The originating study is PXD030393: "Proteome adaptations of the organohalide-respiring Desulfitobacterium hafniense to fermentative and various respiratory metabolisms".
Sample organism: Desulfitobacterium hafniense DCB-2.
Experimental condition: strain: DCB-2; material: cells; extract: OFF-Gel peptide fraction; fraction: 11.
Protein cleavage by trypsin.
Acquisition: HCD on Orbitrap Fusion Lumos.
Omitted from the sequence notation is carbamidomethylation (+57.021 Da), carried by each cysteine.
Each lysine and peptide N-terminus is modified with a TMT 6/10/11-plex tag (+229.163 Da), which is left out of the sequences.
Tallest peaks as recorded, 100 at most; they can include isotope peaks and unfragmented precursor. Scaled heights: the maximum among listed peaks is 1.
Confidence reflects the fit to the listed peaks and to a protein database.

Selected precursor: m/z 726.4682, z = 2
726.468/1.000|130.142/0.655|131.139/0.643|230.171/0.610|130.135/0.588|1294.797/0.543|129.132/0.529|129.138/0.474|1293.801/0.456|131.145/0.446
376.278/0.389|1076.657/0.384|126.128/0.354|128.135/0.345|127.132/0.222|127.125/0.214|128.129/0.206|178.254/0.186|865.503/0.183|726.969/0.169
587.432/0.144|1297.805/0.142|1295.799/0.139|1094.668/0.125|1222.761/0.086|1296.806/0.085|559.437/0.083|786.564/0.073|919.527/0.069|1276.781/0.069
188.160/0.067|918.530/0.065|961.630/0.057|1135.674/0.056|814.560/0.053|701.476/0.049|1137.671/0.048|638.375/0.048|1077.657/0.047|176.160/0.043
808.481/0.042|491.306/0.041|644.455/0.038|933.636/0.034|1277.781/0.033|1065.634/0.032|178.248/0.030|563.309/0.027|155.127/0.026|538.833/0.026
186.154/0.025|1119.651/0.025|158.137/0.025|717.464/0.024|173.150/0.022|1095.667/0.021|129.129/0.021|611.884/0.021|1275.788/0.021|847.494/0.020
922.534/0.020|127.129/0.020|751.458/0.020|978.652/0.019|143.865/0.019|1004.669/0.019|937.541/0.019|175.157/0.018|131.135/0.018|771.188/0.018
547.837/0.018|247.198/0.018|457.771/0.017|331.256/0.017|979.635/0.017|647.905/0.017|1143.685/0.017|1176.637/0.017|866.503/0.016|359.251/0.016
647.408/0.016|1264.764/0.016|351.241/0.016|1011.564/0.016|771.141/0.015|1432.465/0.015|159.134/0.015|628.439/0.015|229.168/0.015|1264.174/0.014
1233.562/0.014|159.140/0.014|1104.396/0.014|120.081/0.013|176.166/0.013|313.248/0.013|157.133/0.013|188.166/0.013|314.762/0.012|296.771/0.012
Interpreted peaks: 376.28 is y1 +K, 491.31 is y2 +D, 638.38 is y3 +F, 751.46 is y4 +L, 808.48 is y5 +G, 865.50 is y6 +G, 587.43 is b1 +K, 644.46 is b2 +G, 701.48 is b3 +G, 814.56 is b4 +L, 961.63 is b5 +F, 1076.66 is b6 +D, 538.83 is b6^2, 359.25 is y1-NH3, 847.49 is y6-H2O, 559.44 is a1, 786.56 is a4, 933.64 is a5, 717.46 is p-H2O^2, 726.47 is p^2, 120.08 is immonium F, 230.17 is tag ion, 126.13 is reporter ion, 127.13 is reporter ion, 127.13 is reporter ion, 127.13 is reporter ion, 128.13 is reporter ion, 128.14 is reporter ion, 129.13 is reporter ion, 129.13 is reporter ion, 129.14 is reporter ion, 130.14 is reporter ion, 130.14 is reporter ion, 131.14 is reporter ion, 131.14 is reporter ion, 131.15 is reporter ion, 726.97 is p^2+i, 866.50 is y6+i, 1077.66 is b6+i
Best hit: KGGLFDK - 99%
Chemical formula: C59[13C]12H117N12[15N]3O16
Source protein: Uncharacterized protein (Dhaf_3219, B8G1I6)
Taxon: Desulfitobacterium hafniense
Order not fixed by the main ion series: none